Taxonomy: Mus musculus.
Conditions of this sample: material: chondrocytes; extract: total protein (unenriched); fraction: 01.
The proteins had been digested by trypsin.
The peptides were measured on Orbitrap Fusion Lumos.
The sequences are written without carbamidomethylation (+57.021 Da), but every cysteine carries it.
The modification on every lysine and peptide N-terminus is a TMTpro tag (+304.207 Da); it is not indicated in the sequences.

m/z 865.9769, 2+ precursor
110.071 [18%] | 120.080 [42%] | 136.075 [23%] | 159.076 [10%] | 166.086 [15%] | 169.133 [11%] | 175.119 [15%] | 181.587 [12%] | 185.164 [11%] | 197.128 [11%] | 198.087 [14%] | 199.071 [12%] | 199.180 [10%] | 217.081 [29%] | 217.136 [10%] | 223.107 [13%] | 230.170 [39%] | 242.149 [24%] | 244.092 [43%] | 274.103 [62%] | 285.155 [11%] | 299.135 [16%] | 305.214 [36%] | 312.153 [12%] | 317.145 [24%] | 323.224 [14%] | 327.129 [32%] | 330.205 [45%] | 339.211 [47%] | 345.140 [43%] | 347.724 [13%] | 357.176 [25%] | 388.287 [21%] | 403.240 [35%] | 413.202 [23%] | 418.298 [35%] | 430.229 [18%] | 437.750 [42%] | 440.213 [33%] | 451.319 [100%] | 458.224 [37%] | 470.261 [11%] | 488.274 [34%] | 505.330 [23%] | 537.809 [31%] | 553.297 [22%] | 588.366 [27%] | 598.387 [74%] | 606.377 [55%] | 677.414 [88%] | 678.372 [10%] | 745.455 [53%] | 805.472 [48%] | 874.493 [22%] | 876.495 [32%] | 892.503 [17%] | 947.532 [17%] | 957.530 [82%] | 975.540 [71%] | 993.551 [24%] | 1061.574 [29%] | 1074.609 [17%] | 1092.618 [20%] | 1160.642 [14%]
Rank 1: LSTAQSTVLMATGF
P(correct): 0.90
Mods: only the fixed ones | Theoretical neutral mass: 1729.9245 Da | Precursor mass error: +8.5 ppm | Share of listed intensity explained: 31% | Backbone bonds with an ion: 10 of 13 | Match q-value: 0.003 | From protein: Mitochondrial pyruvate carrier 2 (Mpc2, Q9D023) | Order taken from the database: L9-T12
Identified fragments:
- 166.086: y1
- 223.107: y2
- 418.298: b1
- 505.330: b2
- 606.377: b3
- 677.414: b4
- 805.472: b5
- 892.503: b6
- 993.551: b7
- 1092.618: b8
- 588.366: b3-18
- 874.493: b6-18
- 975.540: b7-18
- 1074.609: b8-18
- 299.135: QST-18 internal
- 317.145: QST internal
- 120.080: F immonium
- 305.214: intact tag